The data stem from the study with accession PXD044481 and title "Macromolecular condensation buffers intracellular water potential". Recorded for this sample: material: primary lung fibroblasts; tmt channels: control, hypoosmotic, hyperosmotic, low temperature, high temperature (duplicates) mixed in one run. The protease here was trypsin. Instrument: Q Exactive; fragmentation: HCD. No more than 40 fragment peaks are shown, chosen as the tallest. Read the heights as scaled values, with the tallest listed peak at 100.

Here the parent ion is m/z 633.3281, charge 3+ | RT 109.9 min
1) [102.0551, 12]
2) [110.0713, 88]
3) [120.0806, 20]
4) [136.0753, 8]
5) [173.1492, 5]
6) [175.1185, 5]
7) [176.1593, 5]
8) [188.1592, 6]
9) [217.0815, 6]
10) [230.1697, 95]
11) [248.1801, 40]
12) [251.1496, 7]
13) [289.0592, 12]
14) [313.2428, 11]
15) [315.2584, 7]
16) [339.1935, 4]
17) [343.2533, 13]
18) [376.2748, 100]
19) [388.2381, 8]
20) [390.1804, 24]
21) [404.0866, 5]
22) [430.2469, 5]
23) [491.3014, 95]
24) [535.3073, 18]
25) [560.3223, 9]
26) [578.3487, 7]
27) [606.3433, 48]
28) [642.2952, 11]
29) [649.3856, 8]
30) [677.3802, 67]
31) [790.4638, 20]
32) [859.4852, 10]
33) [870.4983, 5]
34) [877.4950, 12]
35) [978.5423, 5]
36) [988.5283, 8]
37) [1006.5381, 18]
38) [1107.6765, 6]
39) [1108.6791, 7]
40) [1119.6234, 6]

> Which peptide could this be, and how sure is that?
(tmt)-GTFAALSELHC(triox)DK(tmt)
Match probability: 90%
Other contenders: none close

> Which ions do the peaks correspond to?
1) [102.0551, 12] imm E
2) [110.0713, 88] imm H
3) [120.0806, 20] imm F
4) [136.0753, 8] ?
5) [173.1492, 5] ?
6) [175.1185, 5] ?
7) [176.1593, 5] ?
8) [188.1592, 6] ?
9) [217.0815, 6] int(SE)
10) [230.1697, 95] intact tag
11) [248.1801, 40] ?
12) [251.1496, 7] int(LH)
13) [289.0592, 12] int(HC(triox))
14) [313.2428, 11] ?
15) [315.2584, 7] ?
16) [339.1935, 4] ?
17) [343.2533, 13] ?
18) [376.2748, 100] y(1)
19) [388.2381, 8] b(2)
20) [390.1804, 24] y(4)++
21) [404.0866, 5] int(HC(triox)D)
22) [430.2469, 5] ?
23) [491.3014, 95] y(2)
24) [535.3073, 18] b(3)
25) [560.3223, 9] ?
26) [578.3487, 7] a(4)
27) [606.3433, 48] b(4)
28) [642.2952, 11] y(3)
29) [649.3856, 8] a(5)
30) [677.3802, 67] b(5)
31) [790.4638, 20] b(6)
32) [859.4852, 10] b(7)-H2O
33) [870.4983, 5] ?
34) [877.4950, 12] b(7)
35) [978.5423, 5] a(8)
36) [988.5283, 8] b(8)-H2O
37) [1006.5381, 18] b(8)
38) [1107.6765, 6] ?
39) [1108.6791, 7] ?
40) [1119.6234, 6] b(9)

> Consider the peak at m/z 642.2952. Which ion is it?
The ion y(3) gives the peak at m/z 642.2952; it corresponds to the last 3 residues (CDK), charge 1+.